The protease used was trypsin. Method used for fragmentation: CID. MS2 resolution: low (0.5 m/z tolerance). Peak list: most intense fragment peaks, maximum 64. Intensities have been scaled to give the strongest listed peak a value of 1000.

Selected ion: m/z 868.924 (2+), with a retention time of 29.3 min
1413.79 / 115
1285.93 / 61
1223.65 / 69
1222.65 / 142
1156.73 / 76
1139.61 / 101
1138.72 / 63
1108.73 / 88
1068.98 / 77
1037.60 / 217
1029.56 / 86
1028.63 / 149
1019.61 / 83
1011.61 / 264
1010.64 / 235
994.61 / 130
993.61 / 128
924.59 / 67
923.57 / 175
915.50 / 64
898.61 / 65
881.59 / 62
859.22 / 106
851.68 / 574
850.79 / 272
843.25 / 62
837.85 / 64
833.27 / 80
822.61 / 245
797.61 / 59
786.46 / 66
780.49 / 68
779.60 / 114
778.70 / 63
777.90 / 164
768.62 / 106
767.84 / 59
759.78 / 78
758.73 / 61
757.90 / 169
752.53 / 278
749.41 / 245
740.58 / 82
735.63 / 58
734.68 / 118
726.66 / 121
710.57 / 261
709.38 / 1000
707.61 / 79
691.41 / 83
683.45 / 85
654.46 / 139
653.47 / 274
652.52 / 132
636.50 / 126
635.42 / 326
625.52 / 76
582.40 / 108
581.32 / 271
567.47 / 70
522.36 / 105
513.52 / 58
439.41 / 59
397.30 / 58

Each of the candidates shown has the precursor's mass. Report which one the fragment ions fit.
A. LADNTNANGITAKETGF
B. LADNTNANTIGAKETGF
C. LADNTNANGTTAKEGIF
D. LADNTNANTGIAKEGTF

Answer B: LADNTNANTIGAKETGF. Matched fragment ions of the b and y series: 11 for A, 15 for B, 6 for C and 13 for D.

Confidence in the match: near certain, 99%
Peak labels: 581.32 is y(5), 652.52 is y(6), 709.38 is y(7), 822.61 is y(8), 923.57 is y(9), 1037.60 is y(10), 1108.73 is y(11), 1222.65 is y(12), 915.50 is b(9), 1028.63 is b(10), 1156.73 is b(12), 1413.79 is b(14), 757.90 is b(15) 2+, 635.42 is y(6)-NH3, 691.41 is y(7)-H2O, 1019.61 is y(10)-H2O, 397.30 is b(4)-NH3, 683.45 is b(7)-NH3, 1010.64 is b(10)-H2O, 1011.61 is b(10)-NH3, 1138.72 is b(12)-H2O, 1139.61 is b(12)-NH3, 582.40 is y(5) M+1, 636.50 is y(6)-NH3 M+1, 710.57 is y(7) M+1, 924.59 is y(9) M+1, 1029.56 is b(10) M+1, 1223.65 is y(12) M+1